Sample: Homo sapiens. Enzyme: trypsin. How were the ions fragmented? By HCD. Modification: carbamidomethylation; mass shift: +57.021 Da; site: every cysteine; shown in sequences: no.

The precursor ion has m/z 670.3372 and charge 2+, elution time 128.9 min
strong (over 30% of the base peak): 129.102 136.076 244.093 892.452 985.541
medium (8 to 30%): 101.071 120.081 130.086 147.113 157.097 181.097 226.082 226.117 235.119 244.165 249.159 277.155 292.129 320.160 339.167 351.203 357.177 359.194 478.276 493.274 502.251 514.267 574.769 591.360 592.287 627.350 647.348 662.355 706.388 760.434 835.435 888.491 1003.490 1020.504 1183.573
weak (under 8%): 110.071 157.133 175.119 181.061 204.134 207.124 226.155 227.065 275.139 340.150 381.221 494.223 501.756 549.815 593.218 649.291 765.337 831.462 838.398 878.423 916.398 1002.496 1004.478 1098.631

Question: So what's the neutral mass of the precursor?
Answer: Applying (m/z − 1.00728) × 2 yields 1338.660 Da.

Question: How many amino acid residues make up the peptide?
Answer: Peptide length = 11 residues.

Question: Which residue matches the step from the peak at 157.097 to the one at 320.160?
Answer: Measured gap 163.063 versus residue mass 163.063: a match to tyrosine (Y).

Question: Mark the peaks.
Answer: imm Q at 101.071 | imm H at 110.071 | a1 at 129.102 | y1-NH3 at 130.086 | imm Y at 136.076 | y1 at 147.113 | b1 at 157.097 | int PH-CO at 207.124 | y2-H2O at 226.155 | int PH at 235.119 | y2 at 244.165 | int YQ at 292.129 | b2 at 320.160 | y3 at 381.221 | y4 at 478.276 | y9-H2O++ at 501.756 | y5 at 591.360 | y10++ at 592.287 | y6 at 706.388 | y7 at 835.435 | y8 at 892.452 | y9-H2O at 1002.496 | y9-NH3 at 1003.490 | y9 at 1020.504 | y10 at 1183.573

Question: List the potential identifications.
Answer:
1. (+43.01)-IYQGEDLPHPK | 0.99

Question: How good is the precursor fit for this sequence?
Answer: The m/z calculates to 670.3357, so the error is +2.3 ppm.

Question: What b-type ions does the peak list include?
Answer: b1 and b2.